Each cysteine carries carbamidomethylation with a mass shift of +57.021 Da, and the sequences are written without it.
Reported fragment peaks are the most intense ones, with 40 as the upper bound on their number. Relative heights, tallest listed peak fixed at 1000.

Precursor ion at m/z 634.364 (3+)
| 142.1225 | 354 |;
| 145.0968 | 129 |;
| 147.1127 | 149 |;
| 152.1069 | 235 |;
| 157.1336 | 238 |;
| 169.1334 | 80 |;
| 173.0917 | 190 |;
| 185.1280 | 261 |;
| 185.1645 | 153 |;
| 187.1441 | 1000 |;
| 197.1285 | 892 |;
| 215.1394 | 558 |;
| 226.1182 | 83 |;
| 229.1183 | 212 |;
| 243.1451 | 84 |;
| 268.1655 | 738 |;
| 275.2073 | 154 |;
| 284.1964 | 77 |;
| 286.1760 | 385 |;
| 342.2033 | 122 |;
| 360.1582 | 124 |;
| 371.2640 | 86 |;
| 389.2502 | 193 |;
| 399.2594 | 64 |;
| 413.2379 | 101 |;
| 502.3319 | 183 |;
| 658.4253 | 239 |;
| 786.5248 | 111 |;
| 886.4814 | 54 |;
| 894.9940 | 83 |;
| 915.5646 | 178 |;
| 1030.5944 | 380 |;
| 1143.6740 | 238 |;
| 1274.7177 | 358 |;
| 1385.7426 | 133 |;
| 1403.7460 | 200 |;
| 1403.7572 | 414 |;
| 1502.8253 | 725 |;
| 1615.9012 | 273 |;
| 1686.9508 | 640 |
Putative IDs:
* LTALVEMLDEKGVINKK (prob. 99%)
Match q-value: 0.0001
Source protein: Uncharacterized protein (NVIE_013810, A0A060HK07)
Position in protein: 41-57
Measured neutral mass: 1900.070 Da
Fragment annotation:
TA-CO internal 145.10
y1 147.11
AL-CO internal 157.13
TA internal 173.09
AL internal 185.13
a2 187.14
b2-H2O 197.13
b2 215.14
VE internal 229.12
NK internal 243.15
b3-H2O 268.17
y2 275.21
ALV internal 284.20
b3 286.18
LVE internal 342.20
VEM internal 360.16
a4 371.26
y3 389.25
b4 399.26
ALVE internal 413.24
y4 502.33
y6 658.43
y7 786.52
y8 915.56
y9 1030.59
y10 1143.67
y11 1274.72
y12-H2O 1385.74
y12 1403.76
y13 1502.83
y14 1615.90
y15 1686.95

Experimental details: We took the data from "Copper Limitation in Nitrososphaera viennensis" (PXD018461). The analysed material came from Nitrososphaera viennensis EN76. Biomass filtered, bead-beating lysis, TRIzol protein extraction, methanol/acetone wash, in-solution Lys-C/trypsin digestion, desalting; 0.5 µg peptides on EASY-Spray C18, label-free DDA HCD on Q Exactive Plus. Recorded for this sample: strain: EN76; material: cells; treatment: copper limitation (TETA chelator); time: 13 days; extract: TRIzol protein extract. The proteins underwent trypsin digestion. Data were collected on Q Exactive Plus. Fragment peaks have been charge-reduced to 1+ wherever their charge could be determined.